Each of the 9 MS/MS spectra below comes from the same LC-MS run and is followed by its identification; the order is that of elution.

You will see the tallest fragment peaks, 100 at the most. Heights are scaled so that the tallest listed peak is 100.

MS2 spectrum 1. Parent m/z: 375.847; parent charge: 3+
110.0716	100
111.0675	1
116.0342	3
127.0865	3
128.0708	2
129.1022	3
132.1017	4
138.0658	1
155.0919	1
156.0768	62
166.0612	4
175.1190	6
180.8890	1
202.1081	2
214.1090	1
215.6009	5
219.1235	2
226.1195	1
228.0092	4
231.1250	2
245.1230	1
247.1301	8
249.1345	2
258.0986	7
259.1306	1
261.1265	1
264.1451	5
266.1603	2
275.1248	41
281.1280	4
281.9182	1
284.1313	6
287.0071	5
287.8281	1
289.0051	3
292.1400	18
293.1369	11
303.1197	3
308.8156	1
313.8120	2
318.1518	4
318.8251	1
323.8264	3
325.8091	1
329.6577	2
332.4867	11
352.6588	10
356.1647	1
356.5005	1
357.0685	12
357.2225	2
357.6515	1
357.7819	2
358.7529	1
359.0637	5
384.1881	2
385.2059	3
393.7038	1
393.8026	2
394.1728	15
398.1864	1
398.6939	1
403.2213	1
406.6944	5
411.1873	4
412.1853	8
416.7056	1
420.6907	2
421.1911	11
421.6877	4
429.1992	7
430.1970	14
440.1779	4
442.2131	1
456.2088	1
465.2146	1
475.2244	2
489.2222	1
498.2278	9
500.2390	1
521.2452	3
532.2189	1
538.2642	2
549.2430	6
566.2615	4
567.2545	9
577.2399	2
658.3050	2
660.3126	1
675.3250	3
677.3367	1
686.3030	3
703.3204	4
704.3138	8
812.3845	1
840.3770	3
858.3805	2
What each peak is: 175.1190 -> y1 +R | 275.1248 -> b2 +HH | 138.0658 -> b2(2+) | 412.1853 -> b3 +H | 549.2430 -> b4 +H | 686.3030 -> b5 +H | 394.1728 -> b3-18 | 247.1301 -> a2 | 384.1881 -> a3 | 521.2452 -> a4 | 658.3050 -> a5 | 110.0716 -> imm. H
Peptide: HHHHHHQR
Confidence: 0.85
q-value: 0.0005

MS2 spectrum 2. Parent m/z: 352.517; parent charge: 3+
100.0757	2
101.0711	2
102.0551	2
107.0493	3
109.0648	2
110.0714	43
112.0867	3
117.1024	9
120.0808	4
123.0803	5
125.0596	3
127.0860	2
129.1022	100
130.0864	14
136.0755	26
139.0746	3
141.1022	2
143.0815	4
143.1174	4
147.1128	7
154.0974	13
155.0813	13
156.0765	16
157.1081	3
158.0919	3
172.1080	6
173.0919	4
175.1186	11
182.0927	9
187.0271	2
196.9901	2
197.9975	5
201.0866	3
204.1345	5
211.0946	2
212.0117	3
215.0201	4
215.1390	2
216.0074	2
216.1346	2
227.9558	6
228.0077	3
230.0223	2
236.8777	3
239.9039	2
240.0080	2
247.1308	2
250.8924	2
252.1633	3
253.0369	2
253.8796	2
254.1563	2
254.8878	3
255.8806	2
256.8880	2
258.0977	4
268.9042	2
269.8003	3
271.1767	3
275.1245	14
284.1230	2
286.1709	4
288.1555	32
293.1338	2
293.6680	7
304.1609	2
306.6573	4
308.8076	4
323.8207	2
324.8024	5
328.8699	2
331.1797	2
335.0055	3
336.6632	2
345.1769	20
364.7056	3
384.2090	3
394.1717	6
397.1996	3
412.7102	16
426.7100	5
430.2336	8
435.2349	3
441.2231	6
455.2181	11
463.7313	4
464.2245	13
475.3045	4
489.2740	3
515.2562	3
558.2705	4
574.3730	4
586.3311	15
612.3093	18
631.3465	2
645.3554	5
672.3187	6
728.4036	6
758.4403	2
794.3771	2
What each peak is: 147.1128 -> y1 +K | 204.1345 -> y2 +G | 157.1081 -> b2(2+) +RR | 288.1555 -> b4(2+) +FD | 345.1769 -> b5(2+) +N | 426.7100 -> b6(2+) +Y | 455.2181 -> b7(2+) +G | 129.1022 -> y1-18 | 130.0864 -> y1-17 | 672.3187 -> b5-17 | 336.6632 -> b5-17(2+) | 112.0867 -> imm. R-17 | 120.0808 -> imm. F | 136.0755 -> imm. Y
Peptide: RRFDNYGK
Confidence: 0.95
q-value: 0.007

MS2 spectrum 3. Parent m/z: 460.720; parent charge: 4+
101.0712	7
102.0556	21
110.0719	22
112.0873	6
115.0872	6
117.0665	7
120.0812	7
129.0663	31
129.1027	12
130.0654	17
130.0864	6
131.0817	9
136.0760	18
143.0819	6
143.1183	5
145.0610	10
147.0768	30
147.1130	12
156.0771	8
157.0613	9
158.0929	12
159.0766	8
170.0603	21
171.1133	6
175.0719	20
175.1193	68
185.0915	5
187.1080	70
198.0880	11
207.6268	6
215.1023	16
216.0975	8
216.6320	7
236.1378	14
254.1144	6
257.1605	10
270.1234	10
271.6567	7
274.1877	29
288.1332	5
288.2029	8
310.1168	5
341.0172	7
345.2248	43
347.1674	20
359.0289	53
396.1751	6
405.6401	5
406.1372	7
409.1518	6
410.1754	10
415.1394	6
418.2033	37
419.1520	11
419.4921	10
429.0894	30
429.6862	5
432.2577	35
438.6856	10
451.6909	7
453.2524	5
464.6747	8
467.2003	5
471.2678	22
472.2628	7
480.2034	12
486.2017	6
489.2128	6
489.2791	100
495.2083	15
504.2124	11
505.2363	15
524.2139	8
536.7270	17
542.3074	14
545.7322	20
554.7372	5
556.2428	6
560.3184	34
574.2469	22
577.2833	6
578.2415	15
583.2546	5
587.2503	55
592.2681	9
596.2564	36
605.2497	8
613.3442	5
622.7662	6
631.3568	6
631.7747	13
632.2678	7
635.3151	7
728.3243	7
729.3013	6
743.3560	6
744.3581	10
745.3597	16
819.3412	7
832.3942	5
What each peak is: 175.1193 -> y1 +R | 274.1877 -> y2 +V | 345.2248 -> y3 +A | 432.2577 -> y4 +S | 216.6320 -> y4(2+) | 489.2791 -> y5 +G | 560.3184 -> y6 +A | 631.3568 -> y7 +A | 215.1023 -> b2 +DV | 524.2139 -> b5 +DGH | 819.3412 -> b8 +GTH | 410.1754 -> b8(2+) | 504.2124 -> b10(2+) +TS | 554.7372 -> b11(2+) +T | 158.0929 -> y1-17 | 257.1605 -> y2-17 | 207.6268 -> y4-18(2+) | 471.2678 -> y5-18 | 236.1378 -> y5-18(2+) | 542.3074 -> y6-18 | 271.6567 -> y6-18(2+) | 613.3442 -> y7-18 | 451.6909 -> b9-18(2+) | 495.2083 -> b10-18(2+) | 545.7322 -> b11-18(2+) | 596.2564 -> b12-18(2+) | 631.7747 -> b13-18(2+) | 187.1080 -> a2 | 101.0712 -> internal AG-28 | 115.0872 -> internal AA-28 | 117.0665 -> internal GS-28 | 129.0663 -> internal AG | 131.0817 -> internal GT-28 | 143.0819 -> internal AA | 143.1183 -> internal AV-28 | 145.0610 -> internal GS | 159.0766 -> internal GT | 171.1133 -> internal AV | 198.0880 -> internal AGS-18 | 216.0975 -> internal AGS | 310.1168 -> internal DGH | 110.0719 -> imm. H | 112.0873 -> imm. R-17
Peptide: DVDGHGTHTSTTAAGSAVR
Confidence: 0.99
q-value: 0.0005

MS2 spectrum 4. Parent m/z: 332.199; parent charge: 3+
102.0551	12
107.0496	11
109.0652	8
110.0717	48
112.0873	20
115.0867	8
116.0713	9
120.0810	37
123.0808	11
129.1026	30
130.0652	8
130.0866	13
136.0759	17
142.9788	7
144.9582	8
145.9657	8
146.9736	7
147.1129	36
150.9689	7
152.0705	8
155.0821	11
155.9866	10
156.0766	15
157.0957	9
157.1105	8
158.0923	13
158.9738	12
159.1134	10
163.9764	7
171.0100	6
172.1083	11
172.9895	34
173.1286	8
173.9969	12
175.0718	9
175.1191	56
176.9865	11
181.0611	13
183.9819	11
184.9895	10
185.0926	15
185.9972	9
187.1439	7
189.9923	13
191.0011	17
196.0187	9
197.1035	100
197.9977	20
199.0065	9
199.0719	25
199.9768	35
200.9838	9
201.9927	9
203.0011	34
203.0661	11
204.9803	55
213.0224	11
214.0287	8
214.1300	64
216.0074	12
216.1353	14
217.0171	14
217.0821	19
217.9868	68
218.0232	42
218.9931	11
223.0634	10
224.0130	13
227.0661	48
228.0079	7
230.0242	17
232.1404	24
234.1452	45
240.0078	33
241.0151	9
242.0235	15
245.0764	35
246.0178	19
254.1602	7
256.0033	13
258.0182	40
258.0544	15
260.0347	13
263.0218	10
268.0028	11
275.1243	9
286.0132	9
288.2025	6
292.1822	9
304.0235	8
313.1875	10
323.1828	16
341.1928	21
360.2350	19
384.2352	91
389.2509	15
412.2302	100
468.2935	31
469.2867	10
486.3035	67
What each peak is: 175.1191 -> y1 +R | 288.2025 -> y2 +L | 389.2509 -> y3 +T | 486.3035 -> y4 +P | 292.1822 -> y5(2+) +P | 254.1602 -> b2 +RP | 341.1928 -> b3 +S | 412.2302 -> b4 +A | 158.0923 -> y1-17 | 468.2935 -> y4-18 | 323.1828 -> b3-18 | 384.2352 -> a4 | 112.0873 -> imm. R-17
Peptide: RPSAPPTLR
Confidence: 0.99
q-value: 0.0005

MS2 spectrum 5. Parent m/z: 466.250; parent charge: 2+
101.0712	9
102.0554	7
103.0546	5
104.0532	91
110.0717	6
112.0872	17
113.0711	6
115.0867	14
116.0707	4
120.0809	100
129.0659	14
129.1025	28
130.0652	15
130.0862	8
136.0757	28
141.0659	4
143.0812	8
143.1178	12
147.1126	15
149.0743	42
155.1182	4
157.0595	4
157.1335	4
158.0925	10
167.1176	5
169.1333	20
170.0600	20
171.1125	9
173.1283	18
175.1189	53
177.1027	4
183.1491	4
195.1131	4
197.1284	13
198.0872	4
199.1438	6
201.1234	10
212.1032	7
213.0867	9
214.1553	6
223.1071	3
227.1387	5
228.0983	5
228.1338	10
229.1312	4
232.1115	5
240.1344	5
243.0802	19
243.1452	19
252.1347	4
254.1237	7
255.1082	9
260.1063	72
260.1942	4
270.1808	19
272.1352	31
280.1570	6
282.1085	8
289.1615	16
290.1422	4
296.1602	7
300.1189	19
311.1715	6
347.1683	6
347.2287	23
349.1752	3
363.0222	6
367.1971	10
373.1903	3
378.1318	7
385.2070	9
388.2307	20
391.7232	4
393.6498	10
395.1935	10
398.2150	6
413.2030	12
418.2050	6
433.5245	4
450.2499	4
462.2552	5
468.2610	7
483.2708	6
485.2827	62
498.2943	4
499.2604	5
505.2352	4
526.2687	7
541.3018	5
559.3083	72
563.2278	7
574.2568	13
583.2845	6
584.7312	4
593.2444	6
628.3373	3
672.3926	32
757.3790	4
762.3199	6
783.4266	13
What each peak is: 147.1126 -> y1 +K | 260.1942 -> y2 +L | 347.2287 -> y3 +S | 462.2552 -> y4 +D | 559.3083 -> y5 +P | 280.1570 -> y5(2+) | 672.3926 -> y6 +I | 260.1063 -> b2 +MQ | 373.1903 -> b3 +I | 129.1025 -> y1-18 | 130.0862 -> y1-17 | 541.3018 -> y5-18 | 783.4266 -> y7-17 | 391.7232 -> y7-18(2+) | 243.0802 -> b2-17 | 232.1115 -> a2 | 282.1085 -> internal PDS-18 | 300.1189 -> internal PDS | 413.2030 -> internal IPDS | 101.0712 -> imm. Q | 104.0532 -> imm. M
Peptide: MQIPDSLK
Confidence: 0.99
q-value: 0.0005

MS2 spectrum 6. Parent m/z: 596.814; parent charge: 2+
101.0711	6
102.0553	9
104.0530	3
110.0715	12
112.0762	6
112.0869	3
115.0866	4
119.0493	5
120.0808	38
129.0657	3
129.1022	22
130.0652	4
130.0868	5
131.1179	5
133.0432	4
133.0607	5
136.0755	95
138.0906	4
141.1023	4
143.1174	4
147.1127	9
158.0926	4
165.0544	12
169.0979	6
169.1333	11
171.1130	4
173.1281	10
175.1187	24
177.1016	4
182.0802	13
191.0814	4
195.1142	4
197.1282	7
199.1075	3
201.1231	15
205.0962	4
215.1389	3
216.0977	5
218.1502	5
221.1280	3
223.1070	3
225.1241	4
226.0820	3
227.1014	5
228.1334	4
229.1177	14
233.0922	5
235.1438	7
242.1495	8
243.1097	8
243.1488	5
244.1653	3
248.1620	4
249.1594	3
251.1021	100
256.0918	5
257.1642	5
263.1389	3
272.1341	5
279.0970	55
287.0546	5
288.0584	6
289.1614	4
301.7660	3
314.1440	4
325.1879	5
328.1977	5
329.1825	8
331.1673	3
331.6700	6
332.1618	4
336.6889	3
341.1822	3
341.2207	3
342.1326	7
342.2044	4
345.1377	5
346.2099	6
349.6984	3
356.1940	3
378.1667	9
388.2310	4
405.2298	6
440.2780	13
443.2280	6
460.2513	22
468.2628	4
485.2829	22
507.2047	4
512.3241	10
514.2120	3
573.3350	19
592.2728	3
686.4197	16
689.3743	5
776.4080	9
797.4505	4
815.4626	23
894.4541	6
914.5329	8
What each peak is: 147.1127 -> y1 +K | 218.1502 -> y2 +A | 346.2099 -> y3 +Q | 460.2513 -> y4 +N | 573.3350 -> y5 +I | 686.4197 -> y6 +L | 815.4626 -> y7 +E | 914.5329 -> y8 +V | 279.0970 -> b2 +DY | 378.1667 -> b3 +V | 507.2047 -> b4 +E | 129.1022 -> y1-18 | 130.0868 -> y1-17 | 201.1231 -> y2-17 | 328.1977 -> y3-18 | 329.1825 -> y3-17 | 443.2280 -> y4-17 | 797.4505 -> y7-18 | 251.1021 -> a2 | 228.1334 -> internal IN | 229.1177 -> internal VE | 235.1438 -> internal YV-28 | 243.1097 -> internal NQ | 263.1389 -> internal YV | 314.1440 -> internal NQA | 341.2207 -> internal LIN | 342.2044 -> internal VEL | 356.1940 -> internal INQ | 101.0711 -> imm. Q | 102.0553 -> imm. E | 136.0755 -> imm. Y
Peptide: DYVELINQAK
Confidence: 0.99
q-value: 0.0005

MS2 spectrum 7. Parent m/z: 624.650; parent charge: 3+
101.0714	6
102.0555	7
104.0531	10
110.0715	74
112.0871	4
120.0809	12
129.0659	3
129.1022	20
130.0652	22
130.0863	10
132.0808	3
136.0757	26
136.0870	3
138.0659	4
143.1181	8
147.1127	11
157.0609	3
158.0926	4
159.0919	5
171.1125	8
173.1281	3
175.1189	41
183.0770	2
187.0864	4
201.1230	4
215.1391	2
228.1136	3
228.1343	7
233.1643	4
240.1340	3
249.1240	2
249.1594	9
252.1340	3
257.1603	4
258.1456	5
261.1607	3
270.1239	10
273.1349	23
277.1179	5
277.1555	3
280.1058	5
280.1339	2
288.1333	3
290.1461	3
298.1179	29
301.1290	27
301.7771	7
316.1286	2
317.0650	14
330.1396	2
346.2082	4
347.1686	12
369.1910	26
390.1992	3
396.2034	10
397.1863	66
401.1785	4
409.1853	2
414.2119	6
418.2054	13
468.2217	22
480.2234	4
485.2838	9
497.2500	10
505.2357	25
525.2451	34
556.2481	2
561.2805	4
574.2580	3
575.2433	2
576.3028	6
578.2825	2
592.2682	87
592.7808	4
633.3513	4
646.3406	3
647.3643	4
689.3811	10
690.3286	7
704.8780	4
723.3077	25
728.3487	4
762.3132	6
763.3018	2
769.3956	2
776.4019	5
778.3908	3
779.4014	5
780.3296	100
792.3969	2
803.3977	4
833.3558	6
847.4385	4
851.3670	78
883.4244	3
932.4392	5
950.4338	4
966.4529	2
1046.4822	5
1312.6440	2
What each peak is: 147.1127 -> y1 +K | 346.2082 -> y3 +AQ | 576.3028 -> y5 +TE | 689.3811 -> y6 +L | 301.1290 -> b2 +HY | 414.2119 -> b3 +I | 561.2805 -> b4 +F | 690.3286 -> b5 +E | 803.3977 -> b6 +L | 932.4392 -> b7 +E | 1046.4822 -> b8 +N | 129.1022 -> y1-18 | 130.0863 -> y1-17 | 257.1603 -> y2-18 | 258.1456 -> y2-17 | 396.2034 -> b3-18 | 273.1349 -> a2 | 390.1992 -> internal IFE | 101.0714 -> imm. Q | 102.0555 -> imm. E | 110.0715 -> imm. H | 120.0809 -> imm. F | 136.0757 -> imm. Y
Peptide: HYIFELENHLTEAQK
Confidence: 0.99
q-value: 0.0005

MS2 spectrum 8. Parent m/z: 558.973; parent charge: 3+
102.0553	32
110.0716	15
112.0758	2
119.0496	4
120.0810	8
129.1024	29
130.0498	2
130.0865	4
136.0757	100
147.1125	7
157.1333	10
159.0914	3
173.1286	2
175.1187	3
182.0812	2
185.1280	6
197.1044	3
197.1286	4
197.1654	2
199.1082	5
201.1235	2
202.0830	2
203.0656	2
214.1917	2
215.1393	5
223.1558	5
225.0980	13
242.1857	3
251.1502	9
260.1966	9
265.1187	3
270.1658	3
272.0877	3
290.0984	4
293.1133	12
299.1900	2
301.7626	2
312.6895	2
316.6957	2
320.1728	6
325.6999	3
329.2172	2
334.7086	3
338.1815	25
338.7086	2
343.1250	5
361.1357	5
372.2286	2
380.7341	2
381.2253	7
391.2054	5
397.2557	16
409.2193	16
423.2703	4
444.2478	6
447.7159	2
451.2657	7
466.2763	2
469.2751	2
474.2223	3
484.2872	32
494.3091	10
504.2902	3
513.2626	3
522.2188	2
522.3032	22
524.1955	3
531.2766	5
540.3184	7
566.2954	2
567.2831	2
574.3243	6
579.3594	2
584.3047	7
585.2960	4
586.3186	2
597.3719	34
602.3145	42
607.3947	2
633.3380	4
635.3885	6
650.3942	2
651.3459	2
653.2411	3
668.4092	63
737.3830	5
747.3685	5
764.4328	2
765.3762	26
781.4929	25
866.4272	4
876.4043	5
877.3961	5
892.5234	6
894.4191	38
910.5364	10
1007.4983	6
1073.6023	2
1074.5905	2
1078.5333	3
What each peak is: 147.1125 -> y1 +K | 260.1966 -> y2 +I | 397.2557 -> y3 +H | 484.2872 -> y4 +S | 597.3719 -> y5 +L | 299.1900 -> y5(2+) | 668.4092 -> y6 +A | 334.7086 -> y6(2+) | 781.4929 -> y7 +I | 910.5364 -> y8 +E | 1073.6023 -> y9 +Y | 242.1857 -> b2 +KL | 329.2172 -> b3 +S | 444.2478 -> b4 +D | 531.2766 -> b5 +S | 602.3145 -> b6 +A | 765.3762 -> b7 +Y | 894.4191 -> b8 +E | 447.7159 -> b8(2+) | 1007.4983 -> b9 +I | 1078.5333 -> b10 +A | 129.1024 -> y1-18 | 130.0865 -> y1-17 | 466.2763 -> y4-18 | 579.3594 -> y5-18 | 650.3942 -> y6-18 | 325.6999 -> y6-18(2+) | 892.5234 -> y8-18 | 513.2626 -> b5-18 | 584.3047 -> b6-18 | 747.3685 -> b7-18 | 876.4043 -> b8-18 | 877.3961 -> b8-17 | 214.1917 -> a2 | 737.3830 -> a7 | 866.4272 -> a8 | 157.1333 -> internal IA-28 | 173.1286 -> internal LS-28 | 185.1280 -> internal IA | 197.1044 -> internal SH-28 | 201.1235 -> internal LS | 203.0656 -> internal SD | 223.1558 -> internal HI-28 | 225.0980 -> internal SH | 251.1502 -> internal HI | 265.1187 -> internal YE-28 | 272.0877 -> internal SDS-18 | 290.0984 -> internal SDS | 293.1133 -> internal YE | 320.1728 -> internal LSH-18 | 338.1815 -> internal LSH | 361.1357 -> internal SDSA | 409.2193 -> internal ALSH | 451.2657 -> internal LSHI | 102.0553 -> imm. E | 110.0716 -> imm. H | 136.0757 -> imm. Y
Peptide: KLSDSAYEIALSHIK
Confidence: 0.99
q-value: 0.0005

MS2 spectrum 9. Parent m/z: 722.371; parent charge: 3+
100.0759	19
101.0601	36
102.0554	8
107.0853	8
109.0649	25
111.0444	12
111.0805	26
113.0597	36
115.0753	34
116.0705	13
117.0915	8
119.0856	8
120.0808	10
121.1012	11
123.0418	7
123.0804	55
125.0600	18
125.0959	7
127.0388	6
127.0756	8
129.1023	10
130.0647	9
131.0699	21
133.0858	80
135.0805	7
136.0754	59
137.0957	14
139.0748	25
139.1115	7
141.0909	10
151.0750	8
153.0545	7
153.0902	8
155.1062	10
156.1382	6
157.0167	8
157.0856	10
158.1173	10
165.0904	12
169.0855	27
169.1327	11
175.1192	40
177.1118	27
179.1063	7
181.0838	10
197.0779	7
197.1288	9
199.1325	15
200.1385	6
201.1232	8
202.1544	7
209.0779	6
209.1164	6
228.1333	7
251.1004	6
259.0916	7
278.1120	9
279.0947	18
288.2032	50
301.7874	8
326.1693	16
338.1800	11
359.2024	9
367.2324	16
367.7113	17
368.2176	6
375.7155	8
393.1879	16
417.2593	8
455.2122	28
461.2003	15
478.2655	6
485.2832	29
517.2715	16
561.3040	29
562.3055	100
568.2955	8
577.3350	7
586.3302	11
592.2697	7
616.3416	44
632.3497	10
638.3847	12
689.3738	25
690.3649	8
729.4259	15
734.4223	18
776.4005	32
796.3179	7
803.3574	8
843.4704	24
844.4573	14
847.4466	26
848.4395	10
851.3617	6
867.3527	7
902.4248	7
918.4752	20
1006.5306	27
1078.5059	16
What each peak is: 175.1192 -> y1 +R | 288.2032 -> y2 +L | 517.2715 -> y4 +ND | 616.3416 -> y5 +V | 729.4259 -> y6 +I | 843.4704 -> y7 +N | 1006.5306 -> y8 +Y | 279.0947 -> b2 +YD | 461.2003 -> b4-18 | 251.1004 -> a2 | 102.0554 -> imm. E | 136.0754 -> imm. Y
Peptide: YDLSLPVEEIYNIVNDLR
Confidence: 0.90
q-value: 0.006

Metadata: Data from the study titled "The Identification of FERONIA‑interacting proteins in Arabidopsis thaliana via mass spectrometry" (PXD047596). The biological material was derived from Arabidopsis thaliana. The study aims to identify proteins that interact with the receptor-like kinase FERONIA in Arabidopsis thaliana. Proteins were immunoprecipitated from FER-GFP transgenic plants and compared with a GFP control pull-down by mass spectrometry. Digestion protease: trypsin. Spectra were recorded on Q Exactive HF-X using HCD fragmentation.